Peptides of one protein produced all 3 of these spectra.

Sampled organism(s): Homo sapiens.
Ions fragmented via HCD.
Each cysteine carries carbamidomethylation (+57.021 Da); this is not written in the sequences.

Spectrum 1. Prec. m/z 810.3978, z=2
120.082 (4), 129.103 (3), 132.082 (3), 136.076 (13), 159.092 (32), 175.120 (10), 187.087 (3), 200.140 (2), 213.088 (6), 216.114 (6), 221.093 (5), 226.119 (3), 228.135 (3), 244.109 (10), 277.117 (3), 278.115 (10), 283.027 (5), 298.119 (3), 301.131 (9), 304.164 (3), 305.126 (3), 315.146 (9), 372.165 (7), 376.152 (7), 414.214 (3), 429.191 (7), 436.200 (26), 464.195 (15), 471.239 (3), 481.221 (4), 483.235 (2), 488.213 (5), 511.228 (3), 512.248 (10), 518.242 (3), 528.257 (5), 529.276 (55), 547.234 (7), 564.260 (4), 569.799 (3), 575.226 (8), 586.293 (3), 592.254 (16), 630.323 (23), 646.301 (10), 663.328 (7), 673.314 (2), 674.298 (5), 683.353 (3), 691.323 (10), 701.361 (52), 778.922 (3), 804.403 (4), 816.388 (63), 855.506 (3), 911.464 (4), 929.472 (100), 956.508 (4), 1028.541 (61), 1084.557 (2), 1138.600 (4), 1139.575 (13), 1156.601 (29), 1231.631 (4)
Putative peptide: YGGWQVLDATPQER
Estimated probability: 99%
Alternative assignments: none close
Marked peaks:
136.076: immonium Y
159.092: immonium W
175.120: y1
200.140: internal-QV-CO
216.114: internal-GW-CO
221.093: b2
226.119: internal-PQ
228.135: internal-QV
244.109: internal-GW
278.115: b3
301.131: internal-GGW
304.164: y2
315.146: internal-WQ
372.165: internal-GWQ
414.214: y3-H2O
429.191: internal-GGWQ
436.200: a4
464.195: b4
471.239: internal-GWQV
512.248: y4-NH3
529.276: y4
564.260: a5
569.799: y10-H2O++
575.226: b5-NH3
592.254: b5
630.323: y5
663.328: y11-NH3++
673.314: b6-H2O
674.298: b6-NH3
683.353: y6-H2O
691.323: b6
701.361: y6
804.403: b7
816.388: y7
911.464: y8-H2O
929.472: y8
1028.541: y9
1138.600: y10-H2O
1139.575: y10-NH3
1156.601: y10

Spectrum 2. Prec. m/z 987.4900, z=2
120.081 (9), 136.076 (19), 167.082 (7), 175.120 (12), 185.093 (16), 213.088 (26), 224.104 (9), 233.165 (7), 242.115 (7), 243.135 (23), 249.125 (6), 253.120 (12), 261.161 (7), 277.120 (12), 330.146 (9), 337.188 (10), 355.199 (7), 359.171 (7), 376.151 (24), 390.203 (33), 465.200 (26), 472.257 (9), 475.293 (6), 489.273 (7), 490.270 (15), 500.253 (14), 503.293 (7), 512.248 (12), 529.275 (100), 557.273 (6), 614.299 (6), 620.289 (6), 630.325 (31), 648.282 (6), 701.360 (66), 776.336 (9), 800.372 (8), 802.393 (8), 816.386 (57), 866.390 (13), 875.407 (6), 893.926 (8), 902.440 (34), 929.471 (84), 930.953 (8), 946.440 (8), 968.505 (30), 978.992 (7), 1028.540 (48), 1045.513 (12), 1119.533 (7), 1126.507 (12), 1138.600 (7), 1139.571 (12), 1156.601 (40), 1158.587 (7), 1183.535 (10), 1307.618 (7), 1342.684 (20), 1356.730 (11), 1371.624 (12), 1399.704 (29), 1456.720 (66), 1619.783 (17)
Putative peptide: LGPSYGGWQVLDATPQER
Estimated probability: 90%
Alternative assignments: none close
Marked peaks:
136.076: immonium Y
167.082: internal-PS-H2O
175.120: y1
185.093: internal-PS
224.104: internal-GPS-H2O
242.115: internal-GPS
337.188: b4-H2O
355.199: b4
500.253: b5-H2O
512.248: y4-NH3
529.275: y4
557.273: b6-H2O
614.299: b7-H2O
630.325: y5
648.282: internal-PSYGGW
701.360: y6
800.372: b8-H2O
816.386: y7
893.926: y16-NH3++
902.440: y16++
929.471: y8
930.953: y17++
946.440: b9
1028.540: y9
1045.513: b10
1138.600: y10-H2O
1139.571: y10-NH3
1156.601: y10
1158.587: b11
1342.684: y11
1399.704: y12
1456.720: y13
1619.783: y14
Apparently also in the isolation window: LEFIVSTGPYPSESAM(ox)TK, charge 2, m/z 986.99; its peaks: b2 243.135, b3 390.203, y8 866.390, y10 1126.507, y11 1183.535

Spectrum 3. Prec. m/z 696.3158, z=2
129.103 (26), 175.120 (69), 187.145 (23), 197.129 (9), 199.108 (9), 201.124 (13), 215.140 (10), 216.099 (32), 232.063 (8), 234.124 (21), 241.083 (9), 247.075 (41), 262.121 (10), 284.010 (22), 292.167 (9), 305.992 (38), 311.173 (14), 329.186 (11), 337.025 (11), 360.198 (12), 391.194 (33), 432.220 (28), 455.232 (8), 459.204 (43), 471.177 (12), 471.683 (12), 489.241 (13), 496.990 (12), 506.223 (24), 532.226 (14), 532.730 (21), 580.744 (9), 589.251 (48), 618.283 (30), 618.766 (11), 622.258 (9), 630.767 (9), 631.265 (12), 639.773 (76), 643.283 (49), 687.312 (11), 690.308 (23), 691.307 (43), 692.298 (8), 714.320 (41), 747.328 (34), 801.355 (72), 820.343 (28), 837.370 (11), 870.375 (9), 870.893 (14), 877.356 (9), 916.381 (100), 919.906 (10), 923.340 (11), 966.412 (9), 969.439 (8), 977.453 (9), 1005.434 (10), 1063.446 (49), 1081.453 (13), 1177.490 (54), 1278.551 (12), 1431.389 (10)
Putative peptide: ITNFN(deam)SAHDTDR
Estimated probability: 99%
Alternative assignments: none close
Marked peaks:
175.120: y1
187.145: a2
197.129: b2-H2O
215.140: b2
216.099: internal-TN
234.124: internal-NF-CO
262.121: internal-NF
311.173: b3-H2O
329.186: b3
391.194: y3
506.223: y4
532.226: y9++
580.744: y10-NH3++
589.251: y10++
630.767: y11-H2O++
631.265: y11-NH3++
639.773: y11++
643.283: y5
687.312: parent-H2O++
714.320: y6
801.355: y7
916.381: y8
1063.446: y9
1177.490: y10
1278.551: y11

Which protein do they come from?
Protein-glutamine gamma-glutamyltransferase E (TGM3, Q08188).

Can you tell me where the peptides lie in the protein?
ITNFNSAHDTDR (294-305), LGPSYGGWQVLDATPQER (343-360), YGGWQVLDATPQER (347-360).

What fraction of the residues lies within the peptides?
The sequence coverage is 30 of 693 residues, equal to 4%.